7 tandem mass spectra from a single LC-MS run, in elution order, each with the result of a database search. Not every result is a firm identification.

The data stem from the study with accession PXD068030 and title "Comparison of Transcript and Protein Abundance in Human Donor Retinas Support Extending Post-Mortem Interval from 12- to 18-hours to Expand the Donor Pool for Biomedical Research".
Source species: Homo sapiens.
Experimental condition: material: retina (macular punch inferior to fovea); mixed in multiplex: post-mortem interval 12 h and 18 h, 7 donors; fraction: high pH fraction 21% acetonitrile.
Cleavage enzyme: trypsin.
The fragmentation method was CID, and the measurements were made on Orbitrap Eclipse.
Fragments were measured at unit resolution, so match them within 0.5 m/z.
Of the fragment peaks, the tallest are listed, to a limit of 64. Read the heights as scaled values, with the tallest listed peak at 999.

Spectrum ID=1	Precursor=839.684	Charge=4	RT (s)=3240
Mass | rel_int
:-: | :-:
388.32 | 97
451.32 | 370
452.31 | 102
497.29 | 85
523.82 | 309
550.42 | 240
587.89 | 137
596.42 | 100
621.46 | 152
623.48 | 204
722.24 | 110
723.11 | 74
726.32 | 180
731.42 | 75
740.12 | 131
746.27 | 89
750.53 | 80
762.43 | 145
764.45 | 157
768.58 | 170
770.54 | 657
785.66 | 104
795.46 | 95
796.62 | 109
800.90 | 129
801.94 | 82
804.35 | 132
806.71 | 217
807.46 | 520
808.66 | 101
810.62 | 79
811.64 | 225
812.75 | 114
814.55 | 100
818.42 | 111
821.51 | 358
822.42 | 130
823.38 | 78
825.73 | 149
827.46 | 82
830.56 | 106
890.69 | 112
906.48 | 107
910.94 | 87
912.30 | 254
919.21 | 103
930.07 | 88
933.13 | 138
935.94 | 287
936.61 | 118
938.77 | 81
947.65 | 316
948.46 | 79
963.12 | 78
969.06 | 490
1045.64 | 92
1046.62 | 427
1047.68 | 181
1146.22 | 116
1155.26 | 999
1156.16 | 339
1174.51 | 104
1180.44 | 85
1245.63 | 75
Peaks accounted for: y1 (451.32), y2 (550.42), y3 (621.46), y4 (750.53), y7 (1046.62), y8++ (740.12), y9++ (768.58), y11++ (890.69), y12++ (919.21), y13++ (947.65), b4 (762.43), b6 (1045.64), b7 (1174.51), b8 (1245.63), b10++ (731.42), b16++ (1155.26), b15-H2O++ (930.07), b16-H2O++ (1146.22), y1 iso1 (452.31), y7 iso1 (1047.68)
Shortlist:
1) [TMTpro]-AEPC[Carbamidomethyl]PWEASEGGEDGK[TMTpro]PAQEAVK[TMTpro] picked at isotope +1: 99%
Modifications: a TMTpro tag on the N-terminus, carbamidomethylation on C4, a TMTpro tag on K16 and a TMTpro tag on K23; Bonds covered: 14 of 22; Measured neutral mass: 3354.707 Da (M+1 peak)

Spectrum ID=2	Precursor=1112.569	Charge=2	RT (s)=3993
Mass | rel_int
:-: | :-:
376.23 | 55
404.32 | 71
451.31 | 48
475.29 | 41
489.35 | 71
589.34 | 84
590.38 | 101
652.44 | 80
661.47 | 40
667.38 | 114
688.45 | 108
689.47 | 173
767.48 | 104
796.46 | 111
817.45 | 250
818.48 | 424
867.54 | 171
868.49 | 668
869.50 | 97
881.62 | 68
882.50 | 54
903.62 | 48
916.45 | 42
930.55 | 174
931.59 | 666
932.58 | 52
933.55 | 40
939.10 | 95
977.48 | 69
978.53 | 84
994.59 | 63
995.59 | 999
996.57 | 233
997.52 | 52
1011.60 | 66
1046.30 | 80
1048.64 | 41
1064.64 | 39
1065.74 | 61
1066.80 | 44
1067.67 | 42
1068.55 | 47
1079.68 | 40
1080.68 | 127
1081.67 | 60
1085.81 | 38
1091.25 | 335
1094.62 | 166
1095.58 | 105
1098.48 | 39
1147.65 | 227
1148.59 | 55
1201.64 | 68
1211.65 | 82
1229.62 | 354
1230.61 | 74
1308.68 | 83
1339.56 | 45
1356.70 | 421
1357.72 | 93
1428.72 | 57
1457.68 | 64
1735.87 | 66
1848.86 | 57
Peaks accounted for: y1 (451.31), y3 (667.38), y4 (796.46), y5 (867.54), y6 (995.59), y9 (1356.70), y10 (1457.68), y12 (1735.87), y13 (1848.86), b1 (376.23), b2 (489.35), b3 (652.44), b4 (767.48), b5 (868.49), b8 (1229.62), b9 (1357.72), b10 (1428.72), y6-H2O (977.48), y6-NH3 (978.53), b7-H2O (1098.48), b8-H2O (1211.65), a8 (1201.64), b5 iso1 (869.50), y6 iso1 (996.57), b8 iso1 (1230.61)
Shortlist:
1) [TMTpro]-AIYDTPC[Trioxidation]IQAESEK[TMTpro]: 70%
2) none of these: 30%
Measured neutral mass: 2223.123 Da

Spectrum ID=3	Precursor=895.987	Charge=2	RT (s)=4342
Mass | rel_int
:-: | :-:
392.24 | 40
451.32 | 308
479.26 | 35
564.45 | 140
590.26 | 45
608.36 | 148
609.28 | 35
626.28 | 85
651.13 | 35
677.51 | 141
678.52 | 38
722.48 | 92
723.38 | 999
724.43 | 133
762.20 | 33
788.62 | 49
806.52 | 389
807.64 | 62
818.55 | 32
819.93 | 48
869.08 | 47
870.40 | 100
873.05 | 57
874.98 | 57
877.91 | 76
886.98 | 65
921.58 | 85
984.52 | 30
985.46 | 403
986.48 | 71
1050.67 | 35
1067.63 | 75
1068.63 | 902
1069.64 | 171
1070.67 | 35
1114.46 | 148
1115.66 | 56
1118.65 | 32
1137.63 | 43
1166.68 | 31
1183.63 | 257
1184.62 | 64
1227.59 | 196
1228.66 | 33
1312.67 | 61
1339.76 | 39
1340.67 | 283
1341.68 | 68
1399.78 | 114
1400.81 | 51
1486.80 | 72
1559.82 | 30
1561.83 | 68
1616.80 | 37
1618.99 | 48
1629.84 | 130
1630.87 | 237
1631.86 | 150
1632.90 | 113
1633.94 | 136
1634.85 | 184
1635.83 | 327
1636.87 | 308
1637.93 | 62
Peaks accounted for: y2 (564.45), y3 (677.51), y4 (806.52), y5 (921.58), y6 (1068.63), y7 (1183.63), y9 (1399.78), b1 (392.24), b2 (479.26), b3 (608.36), b4 (723.38), b5 (870.40), b6 (985.46), b7 (1114.46), b8 (1227.59), b9 (1340.67), y4-H2O (788.62), y6-H2O (1050.67), y7-NH3 (1166.68), b3-H2O (590.26), y1 or a2 (451.32), precursor-H2O++ (886.98), b3 iso1 (609.28), y3 iso1 (678.52), b4 iso1 (724.43), y4 iso1 (807.64), b6 iso1 (986.48), y6 iso1 (1069.64), b7 iso1 (1115.66), y7 iso1 (1184.62), b8 iso1 (1228.66), b9 iso1 (1341.68), y9 iso1 (1400.81)
Shortlist:
1) [TMTpro]-SSEN[Deamidated]FDELLK[TMTpro]: 99%
Modifications: a TMTpro tag on the N-terminus, deamidation on N4 and a TMTpro tag on K10; Bonds covered: 9 of 9; Measured neutral mass: 1789.959 Da

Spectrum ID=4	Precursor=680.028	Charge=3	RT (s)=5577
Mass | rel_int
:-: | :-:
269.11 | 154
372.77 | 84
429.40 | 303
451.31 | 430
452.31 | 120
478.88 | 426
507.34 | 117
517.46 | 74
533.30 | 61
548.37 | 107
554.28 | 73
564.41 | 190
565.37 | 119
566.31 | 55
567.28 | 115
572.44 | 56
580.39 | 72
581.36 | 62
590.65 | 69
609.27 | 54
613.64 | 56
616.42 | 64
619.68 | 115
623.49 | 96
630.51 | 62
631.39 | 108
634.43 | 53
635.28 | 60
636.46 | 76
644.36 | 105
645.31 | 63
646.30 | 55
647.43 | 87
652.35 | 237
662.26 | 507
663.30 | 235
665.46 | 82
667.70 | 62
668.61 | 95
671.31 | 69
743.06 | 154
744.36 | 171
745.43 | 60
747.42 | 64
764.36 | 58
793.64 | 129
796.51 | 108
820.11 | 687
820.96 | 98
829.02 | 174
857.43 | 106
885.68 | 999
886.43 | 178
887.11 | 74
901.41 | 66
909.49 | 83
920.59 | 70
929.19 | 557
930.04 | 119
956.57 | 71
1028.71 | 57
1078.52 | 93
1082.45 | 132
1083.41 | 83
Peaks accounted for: y2 (269.11), y5 (554.28), y10 (1082.45), b3 (631.39), b4 (744.36), b5 (857.43), b5++ (429.40), b6 (956.57), b6++ (478.88), b11++ (743.06), b12++ (793.64), b13++ (829.02), b14++ (885.68), b15++ (929.19), y7-H2O (764.36), b13-H2O++ (820.11), b4 iso1 (745.43), y10 iso1 (1083.41)
Shortlist:
1) [TMTpro]-NPDILVGENDLTALSY: 90%
Modifications: a TMTpro tag on the N-terminus; Bonds covered: 9 of 15; Measured neutral mass: 2037.062 Da

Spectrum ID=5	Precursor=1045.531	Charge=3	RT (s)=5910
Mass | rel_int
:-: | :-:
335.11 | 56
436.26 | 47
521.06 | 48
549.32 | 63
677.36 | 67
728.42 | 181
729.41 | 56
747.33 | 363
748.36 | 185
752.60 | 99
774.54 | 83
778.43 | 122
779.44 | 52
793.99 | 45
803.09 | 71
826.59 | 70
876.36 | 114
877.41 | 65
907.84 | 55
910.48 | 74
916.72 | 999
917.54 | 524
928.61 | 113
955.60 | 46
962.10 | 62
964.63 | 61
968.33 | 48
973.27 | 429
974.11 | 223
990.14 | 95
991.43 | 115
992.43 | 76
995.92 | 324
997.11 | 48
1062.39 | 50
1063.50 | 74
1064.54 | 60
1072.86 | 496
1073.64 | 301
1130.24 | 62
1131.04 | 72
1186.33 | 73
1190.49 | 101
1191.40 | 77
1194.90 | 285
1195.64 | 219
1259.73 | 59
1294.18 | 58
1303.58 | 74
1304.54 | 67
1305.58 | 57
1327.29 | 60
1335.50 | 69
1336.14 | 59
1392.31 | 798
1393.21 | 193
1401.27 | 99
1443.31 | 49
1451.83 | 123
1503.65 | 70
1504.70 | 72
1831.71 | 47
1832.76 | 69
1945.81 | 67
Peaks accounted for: y3 (335.11), y7 (747.33), y8 (876.36), y9 (991.43), y10 (1062.39), y11 (1190.49), y12 (1303.58), b1 (436.26), b3 (677.36), b4 (778.43), b11 (1503.65), b11++ (752.60), b14++ (916.72), b15++ (973.27), b17++ (1072.86), b18++ (1130.24), b19++ (1194.90), b17-H2O++ (1063.50), y7 iso1 (748.36), b4 iso1 (779.44), y8 iso1 (877.41), y9 iso1 (992.43), y11 iso1 (1191.40), y12 iso1 (1304.54), b11 iso1 (1504.70)
Shortlist:
1) [TMTpro]-MIQTPDADLDVTNIIQADEPTTLTTN: 99%
Modifications: a TMTpro tag on the N-terminus; Bonds covered: 11 of 25; Measured neutral mass: 3133.571 Da

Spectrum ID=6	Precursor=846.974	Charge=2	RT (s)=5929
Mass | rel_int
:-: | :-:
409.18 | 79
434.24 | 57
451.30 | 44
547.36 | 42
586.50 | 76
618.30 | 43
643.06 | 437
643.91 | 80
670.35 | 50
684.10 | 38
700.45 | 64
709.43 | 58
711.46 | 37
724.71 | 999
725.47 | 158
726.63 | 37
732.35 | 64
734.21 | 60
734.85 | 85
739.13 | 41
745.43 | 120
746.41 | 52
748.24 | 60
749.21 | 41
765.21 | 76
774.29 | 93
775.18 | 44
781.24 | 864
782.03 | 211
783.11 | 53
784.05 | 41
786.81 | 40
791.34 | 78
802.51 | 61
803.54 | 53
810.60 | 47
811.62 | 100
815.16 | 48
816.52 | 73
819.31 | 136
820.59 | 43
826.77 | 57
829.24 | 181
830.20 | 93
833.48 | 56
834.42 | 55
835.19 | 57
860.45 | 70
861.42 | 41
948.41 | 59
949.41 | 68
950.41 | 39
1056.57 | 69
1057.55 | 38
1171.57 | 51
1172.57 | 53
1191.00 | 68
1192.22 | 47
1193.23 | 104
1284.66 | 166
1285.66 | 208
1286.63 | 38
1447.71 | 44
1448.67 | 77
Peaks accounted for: y3 (409.18), y7 (833.48), y8 (948.41), b4 (745.43), b5 (860.45), b7 (1056.57), b8 (1171.57), b9 (1284.66), b10 (1447.71), a3 (618.30), b4 iso1 (746.41), b5 iso1 (861.42), b7 iso1 (1057.55)
Shortlist:
1) [TMTpro]-VEIVDPVDIYLN: 90%
Modifications: a TMTpro tag on the N-terminus; Bonds covered: 6 of 11; Measured neutral mass: 1691.933 Da

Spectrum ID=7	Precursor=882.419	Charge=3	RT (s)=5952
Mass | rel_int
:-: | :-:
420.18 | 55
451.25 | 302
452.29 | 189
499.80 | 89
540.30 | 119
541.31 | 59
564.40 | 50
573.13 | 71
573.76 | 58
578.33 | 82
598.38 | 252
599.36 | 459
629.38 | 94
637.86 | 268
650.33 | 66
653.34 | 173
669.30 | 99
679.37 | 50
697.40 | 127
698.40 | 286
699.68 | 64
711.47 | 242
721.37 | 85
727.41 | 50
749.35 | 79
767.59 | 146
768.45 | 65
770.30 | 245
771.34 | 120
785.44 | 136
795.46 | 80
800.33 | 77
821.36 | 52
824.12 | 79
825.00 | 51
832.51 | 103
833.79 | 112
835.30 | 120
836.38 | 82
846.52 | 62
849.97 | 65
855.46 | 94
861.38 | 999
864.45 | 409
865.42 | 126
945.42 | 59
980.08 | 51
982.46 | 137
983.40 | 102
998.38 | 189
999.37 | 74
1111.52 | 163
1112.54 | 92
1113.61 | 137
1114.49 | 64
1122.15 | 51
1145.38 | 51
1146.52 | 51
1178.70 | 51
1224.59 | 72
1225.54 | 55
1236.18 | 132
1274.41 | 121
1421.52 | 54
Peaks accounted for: y4 (540.30), y5 (669.30), y6 (770.30), y8 (982.46), y9 (1111.52), y10 (1224.59), y18++ (1113.61), b1 (420.18), b4 (721.37), b5 (835.30), b6 (998.38), b6++ (499.80), b7 (1145.38), b8 (1274.41), b8++ (637.86), b9 (1421.52), b9++ (711.47), b11++ (832.51), b16++ (1122.15), b17++ (1178.70), b18++ (1236.18), b14-H2O++ (980.08), y6 iso1 (771.34), b5 iso1 (836.38), y8 iso1 (983.40), b6 iso1 (999.37), y9 iso1 (1112.54), y10 iso1 (1225.54)
Shortlist:
1) [TMTpro]-N[Deamidated]GDENYM[Oxidation]EFLEVLTEHLDR: 98%
Modifications: a TMTpro tag on the N-terminus, deamidation on N1 and oxidation on M7; Bonds covered: 15 of 18; Measured neutral mass: 2644.235 Da